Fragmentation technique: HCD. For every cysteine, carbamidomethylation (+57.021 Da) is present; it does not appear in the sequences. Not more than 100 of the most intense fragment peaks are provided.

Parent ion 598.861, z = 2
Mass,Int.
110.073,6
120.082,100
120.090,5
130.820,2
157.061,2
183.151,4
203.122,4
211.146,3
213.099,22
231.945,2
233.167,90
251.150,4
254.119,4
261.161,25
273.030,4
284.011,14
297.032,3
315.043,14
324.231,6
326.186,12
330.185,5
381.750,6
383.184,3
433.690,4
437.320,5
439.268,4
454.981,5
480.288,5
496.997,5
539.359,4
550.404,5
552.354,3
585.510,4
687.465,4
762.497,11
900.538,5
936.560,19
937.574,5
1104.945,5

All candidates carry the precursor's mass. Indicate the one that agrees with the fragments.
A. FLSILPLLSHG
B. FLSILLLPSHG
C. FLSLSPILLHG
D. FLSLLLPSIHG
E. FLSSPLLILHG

The answer is E. Matched b and y ions per candidate: 3 for A, 3 for B, 6 for C, 4 for D and 8 for E.

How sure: confident, 99%
Matched peaks:
120.082 → imm(F)
233.167 → a2
261.161 → b2
213.099 → y2
936.560 → y9
326.186 → y3
762.497 → y7
110.073 → imm(H)
381.750 → y7++
324.231 → internal PLL
330.185 → b3-H2O
550.404 → internal PLLIL
251.150 → internal LH
687.465 → internal PLLILH
439.268 → y4
183.151 → internal PL-CO
552.354 → y5
211.146 → internal PL